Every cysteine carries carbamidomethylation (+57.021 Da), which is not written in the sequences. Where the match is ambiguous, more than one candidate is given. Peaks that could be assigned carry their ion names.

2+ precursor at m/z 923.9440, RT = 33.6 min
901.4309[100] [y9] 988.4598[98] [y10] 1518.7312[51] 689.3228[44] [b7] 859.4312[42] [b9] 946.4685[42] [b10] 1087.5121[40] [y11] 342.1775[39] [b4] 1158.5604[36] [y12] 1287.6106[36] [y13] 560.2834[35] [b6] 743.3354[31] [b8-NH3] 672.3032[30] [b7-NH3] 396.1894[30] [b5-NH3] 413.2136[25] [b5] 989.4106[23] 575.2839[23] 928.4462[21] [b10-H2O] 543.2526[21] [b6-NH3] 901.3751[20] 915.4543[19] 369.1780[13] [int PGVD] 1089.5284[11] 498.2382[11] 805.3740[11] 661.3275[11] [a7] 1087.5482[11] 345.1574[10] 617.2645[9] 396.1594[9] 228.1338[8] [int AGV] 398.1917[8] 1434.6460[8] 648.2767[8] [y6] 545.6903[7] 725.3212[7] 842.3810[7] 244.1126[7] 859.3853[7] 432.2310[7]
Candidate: NAGVAFEAVSPGVDEDAAK
Chance of being right: 0.90
Formula: C79H123N21O30 | Precursor mass error: -0.6 ppm | Intensity explained: 73% | Bond coverage: 8 of 18 | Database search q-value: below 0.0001 | Protein match: Nucleoside triphosphate pyrophosphatase (CC_0002, Q9AC58) | Position in protein: 21-39 | Order not shown by the fragments: N1-V4, P11-V13, D14-K19

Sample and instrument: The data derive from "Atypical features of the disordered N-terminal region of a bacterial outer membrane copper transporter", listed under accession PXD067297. Sample: Caulobacter vibrioides NA1000. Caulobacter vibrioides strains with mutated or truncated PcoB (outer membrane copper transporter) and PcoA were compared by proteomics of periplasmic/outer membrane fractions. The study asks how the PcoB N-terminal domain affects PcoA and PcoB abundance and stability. Sample conditions: strain: NA1000; medium: PYE. Proteins were subjected to digestion with trypsin. The instrument was timsTOF Pro.